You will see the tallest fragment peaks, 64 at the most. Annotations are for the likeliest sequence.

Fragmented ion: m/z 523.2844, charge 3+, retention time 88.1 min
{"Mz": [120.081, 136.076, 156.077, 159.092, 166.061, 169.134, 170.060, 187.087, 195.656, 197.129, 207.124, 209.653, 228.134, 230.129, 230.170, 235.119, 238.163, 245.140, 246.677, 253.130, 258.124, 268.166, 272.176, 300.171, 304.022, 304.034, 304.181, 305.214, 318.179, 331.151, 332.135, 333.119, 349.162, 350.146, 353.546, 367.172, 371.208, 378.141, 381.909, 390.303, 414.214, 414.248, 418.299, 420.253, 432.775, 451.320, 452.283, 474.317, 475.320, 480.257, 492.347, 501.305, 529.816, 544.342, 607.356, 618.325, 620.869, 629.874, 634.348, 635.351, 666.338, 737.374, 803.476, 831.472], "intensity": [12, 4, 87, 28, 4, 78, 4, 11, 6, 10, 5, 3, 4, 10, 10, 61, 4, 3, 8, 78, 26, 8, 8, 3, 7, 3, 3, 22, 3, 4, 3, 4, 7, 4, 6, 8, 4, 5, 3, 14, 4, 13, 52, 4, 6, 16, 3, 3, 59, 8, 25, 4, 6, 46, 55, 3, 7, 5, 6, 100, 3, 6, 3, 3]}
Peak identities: 635.35: b3, 156.08: y1, 253.13: y2, 169.13: internal-PV-CO, 235.12: y2-H2O, 475.32: b2, 607.36: a3, 418.30: b1, 159.09: Imm-W, 258.12: internal-AW, 305.21: tag ion, 390.30: a1, 197.13: internal-PV, 230.13: internal-AW-CO, 480.26: y4, 367.17: y3, 272.18: internal-WI-CO, 268.17: internal-PVA, 349.16: y3-H2O, 737.37: y6, 228.13: internal-IN, 371.21: internal-AWI, 414.21: internal-WIN, 350.15: y3-NH3, 666.34: y5, 300.17: internal-WI, 831.47: b5, 803.48: a5
Interpretation: [TMTpro]-LGC[Carbamidomethyl]PVAWINPH
ID confidence: 0.99
Could also be: none
Calculated mass: 1566.8302 Da
Precursor error: +0.8 ppm
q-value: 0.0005
Organism: Rattus norvegicus
Termini: one end was not made by the enzyme

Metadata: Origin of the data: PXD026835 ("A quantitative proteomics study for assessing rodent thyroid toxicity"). Species of origin: Rattus norvegicus. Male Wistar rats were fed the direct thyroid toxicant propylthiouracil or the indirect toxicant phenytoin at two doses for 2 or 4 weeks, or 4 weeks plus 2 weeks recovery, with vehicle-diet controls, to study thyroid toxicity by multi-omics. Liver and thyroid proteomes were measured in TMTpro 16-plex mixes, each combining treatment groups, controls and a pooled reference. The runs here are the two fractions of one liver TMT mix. The enzyme used for digestion was trypsin. The mass spectrometer used was Q Exactive HF, with HCD as the fragmentation method.